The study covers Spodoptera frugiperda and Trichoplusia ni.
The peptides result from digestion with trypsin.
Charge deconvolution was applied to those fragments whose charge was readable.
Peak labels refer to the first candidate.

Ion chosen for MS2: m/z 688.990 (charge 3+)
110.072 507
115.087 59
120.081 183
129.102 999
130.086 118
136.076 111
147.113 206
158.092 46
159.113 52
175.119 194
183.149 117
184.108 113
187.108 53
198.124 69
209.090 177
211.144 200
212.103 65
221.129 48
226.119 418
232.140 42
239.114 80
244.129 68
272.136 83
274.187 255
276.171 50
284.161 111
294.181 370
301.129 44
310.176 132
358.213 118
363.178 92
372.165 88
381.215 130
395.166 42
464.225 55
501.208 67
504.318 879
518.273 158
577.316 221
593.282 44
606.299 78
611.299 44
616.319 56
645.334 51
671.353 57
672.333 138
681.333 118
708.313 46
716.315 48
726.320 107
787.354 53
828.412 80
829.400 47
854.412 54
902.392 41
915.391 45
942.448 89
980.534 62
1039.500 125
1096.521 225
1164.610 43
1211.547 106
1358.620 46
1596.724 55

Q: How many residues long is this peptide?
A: Residue count: 17.

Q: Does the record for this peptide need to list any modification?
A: The answer is yes: deamidation on N8.

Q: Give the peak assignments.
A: y_1 +K 147.113 | y_2 +Y 310.176 | y_3 +A 381.215 | y_4 +H 518.273 | y_5 +Y 681.333 | y_6 +F 828.412 | y_7 +N 942.448 | y_8 +P 1039.500 | y_9 +G 1096.521 | y_10 +N[Deamidated] 1211.547 | y_11 +F 1358.620 | y_13 +HT 1596.724 | b_2 +DK 244.129 | b_5 +PQH 606.299 | b_7 +TF 854.412 | y_1-H2O 129.102 | y_1-NH3 130.086 | b_2-H2O 226.119 | int(PQH) 363.178 | int(YHA) 372.165 | int(PQHT) 464.225 | int(HTFN[Deamidated]) 501.208 | int(PQHTFN[Deamidated]) 726.320 | immonium H 110.072 | immonium F 120.081 | immonium Y 136.076

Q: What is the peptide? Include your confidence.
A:
* DKPQHTFN[Deamidated]GPNFYHAYK, probability 99%

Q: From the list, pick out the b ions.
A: b2, b5 and b7.

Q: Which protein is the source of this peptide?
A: N-like protein (A0A2L1K0W3, Spodoptera frugiperda), residues 16 to 32; it is shared, with other genes numbering 1.